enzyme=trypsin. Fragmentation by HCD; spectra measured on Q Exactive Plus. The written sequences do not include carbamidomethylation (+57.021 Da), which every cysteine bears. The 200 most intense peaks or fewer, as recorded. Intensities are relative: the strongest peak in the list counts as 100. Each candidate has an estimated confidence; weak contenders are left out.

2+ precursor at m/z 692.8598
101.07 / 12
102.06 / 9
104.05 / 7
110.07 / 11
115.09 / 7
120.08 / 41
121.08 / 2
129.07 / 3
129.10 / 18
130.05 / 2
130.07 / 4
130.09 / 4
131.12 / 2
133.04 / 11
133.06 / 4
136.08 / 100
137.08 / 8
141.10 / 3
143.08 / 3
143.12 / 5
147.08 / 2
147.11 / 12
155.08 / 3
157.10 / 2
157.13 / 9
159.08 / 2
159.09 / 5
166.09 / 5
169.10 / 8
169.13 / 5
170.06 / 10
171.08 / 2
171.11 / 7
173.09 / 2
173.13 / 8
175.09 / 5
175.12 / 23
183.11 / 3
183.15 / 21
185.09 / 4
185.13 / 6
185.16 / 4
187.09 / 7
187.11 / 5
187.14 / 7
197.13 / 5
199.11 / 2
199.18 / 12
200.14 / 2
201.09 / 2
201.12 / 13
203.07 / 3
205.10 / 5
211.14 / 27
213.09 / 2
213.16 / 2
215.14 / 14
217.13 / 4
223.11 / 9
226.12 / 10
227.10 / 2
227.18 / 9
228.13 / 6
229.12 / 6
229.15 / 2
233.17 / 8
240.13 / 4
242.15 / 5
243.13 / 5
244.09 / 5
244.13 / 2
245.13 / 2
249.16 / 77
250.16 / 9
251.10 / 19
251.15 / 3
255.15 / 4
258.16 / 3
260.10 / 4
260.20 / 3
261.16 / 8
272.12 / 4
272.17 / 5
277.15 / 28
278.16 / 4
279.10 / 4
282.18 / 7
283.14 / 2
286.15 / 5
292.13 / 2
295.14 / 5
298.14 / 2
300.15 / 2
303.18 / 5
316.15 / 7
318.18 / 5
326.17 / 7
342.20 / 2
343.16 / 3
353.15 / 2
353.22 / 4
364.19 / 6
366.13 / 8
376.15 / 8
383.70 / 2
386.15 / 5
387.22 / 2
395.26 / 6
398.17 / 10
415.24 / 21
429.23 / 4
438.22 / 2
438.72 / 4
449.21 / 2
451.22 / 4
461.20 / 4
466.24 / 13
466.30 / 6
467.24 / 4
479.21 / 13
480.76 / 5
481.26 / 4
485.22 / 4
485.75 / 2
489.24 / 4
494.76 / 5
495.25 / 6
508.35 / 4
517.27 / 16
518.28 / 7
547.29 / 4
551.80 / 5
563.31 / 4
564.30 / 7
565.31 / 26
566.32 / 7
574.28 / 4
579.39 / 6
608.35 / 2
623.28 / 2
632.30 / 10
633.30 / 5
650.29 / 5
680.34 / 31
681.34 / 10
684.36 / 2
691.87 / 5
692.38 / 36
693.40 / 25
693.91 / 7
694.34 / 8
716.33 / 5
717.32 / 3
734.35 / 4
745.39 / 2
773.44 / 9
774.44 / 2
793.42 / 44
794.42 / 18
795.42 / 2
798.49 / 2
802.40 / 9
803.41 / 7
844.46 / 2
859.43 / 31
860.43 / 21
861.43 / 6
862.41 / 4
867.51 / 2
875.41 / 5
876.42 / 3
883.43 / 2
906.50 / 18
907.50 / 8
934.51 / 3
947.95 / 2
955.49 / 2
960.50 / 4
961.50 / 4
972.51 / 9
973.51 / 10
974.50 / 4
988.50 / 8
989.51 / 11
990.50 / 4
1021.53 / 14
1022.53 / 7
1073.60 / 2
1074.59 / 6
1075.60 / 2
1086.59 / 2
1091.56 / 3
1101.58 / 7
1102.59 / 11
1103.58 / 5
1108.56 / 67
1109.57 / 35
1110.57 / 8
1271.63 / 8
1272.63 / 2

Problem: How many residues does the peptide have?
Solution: It has 11 residues.

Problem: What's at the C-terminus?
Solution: Arginine (R)

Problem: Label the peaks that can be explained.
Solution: 175.12 y1, 303.18 y2, 466.24 y3, 565.31 y4, 680.34 y5, 793.42 y6, 906.50 y7, 1021.53 y8, 1108.56 y9, 1271.63 y10, 277.15 b2, 364.19 b3, 479.21 b4, 286.15 y2-NH3, 449.21 y3-NH3, 461.20 b4-H2O, 574.28 b5-H2O, 802.40 b7-H2O, 249.16 a2, 451.22 a4, 199.18 internal-IL-CO, 201.12 internal-DI-CO, 203.07 internal-SD, 223.11 internal-YS-CO, 227.18 internal-IL, 229.12 internal-DI, 251.10 internal-YS, 292.13 internal-YQ, 298.14 internal-SDI-H2O, 316.15 internal-SDI, 342.20 internal-DIL, 366.13 internal-YSD, 429.23 internal-SDIL, 101.07 imm Q, 136.08 imm Y, 137.08 imm Y isotope, 250.16 a2 isotope, 278.16 b2 isotope, 467.24 y3 isotope, 566.32 y4 isotope, 681.34 y5 isotope, 794.42 y6 isotope, 803.41 b7-H2O isotope, 907.50 y7 isotope, 1022.53 y8 isotope, 1109.57 y9 isotope, 1110.57 y9 2nd isotope, 1272.63 y10 isotope

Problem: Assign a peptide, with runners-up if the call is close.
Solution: LYSDILDVYQR, 0.99

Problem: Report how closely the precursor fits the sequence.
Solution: Compared with the calculated m/z (692.8590), the error amounts to +1.2 ppm.